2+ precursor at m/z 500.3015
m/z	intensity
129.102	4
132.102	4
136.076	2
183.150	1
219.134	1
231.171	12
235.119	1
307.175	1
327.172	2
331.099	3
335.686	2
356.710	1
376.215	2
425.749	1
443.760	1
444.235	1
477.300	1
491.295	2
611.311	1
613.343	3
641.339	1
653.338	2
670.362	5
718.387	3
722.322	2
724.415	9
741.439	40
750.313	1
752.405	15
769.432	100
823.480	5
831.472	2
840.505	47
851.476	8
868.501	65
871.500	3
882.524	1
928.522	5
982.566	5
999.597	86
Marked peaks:
m/z 132.102: y1 +L
m/z 231.171: y2 +V
m/z 871.500: y8
m/z 613.343: b5
m/z 307.175: b5^2
m/z 670.362: b6 +G
m/z 335.686: b6^2
m/z 769.432: b7 +V
m/z 868.501: b8 +V
m/z 653.338: b6-NH3
m/z 327.172: b6-NH3^2
m/z 752.405: b7-NH3
m/z 376.215: b7-H2O^2
m/z 851.476: b8-NH3
m/z 425.749: b8-H2O^2
m/z 741.439: a7
m/z 840.505: a8
m/z 491.295: parent-H2O^2
m/z 999.597: parent
Rank 1: KERAQGVVL
Estimated confidence: 0.99
Modified residues: none
Monoisotopic mass: 998.5873 Da
Error: +1.2 ppm
Bond coverage: 5 of 8
Source protein: Actin-related protein 2/3 complex subunit 5-like protein (ARPC5L, Q9BPX5)
Location: 74-82
Precursor neutral mass: 998.588 Da

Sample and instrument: Source species: Homo sapiens. Sample details: material: primary tumor tissue (large intestine); clinical group: colorectal adenocarcinoma; extract: HLA class I peptides (W6/32 immunoprecipitation). The samples were not digested with a protease. Acquisition was done on Orbitrap Ascend.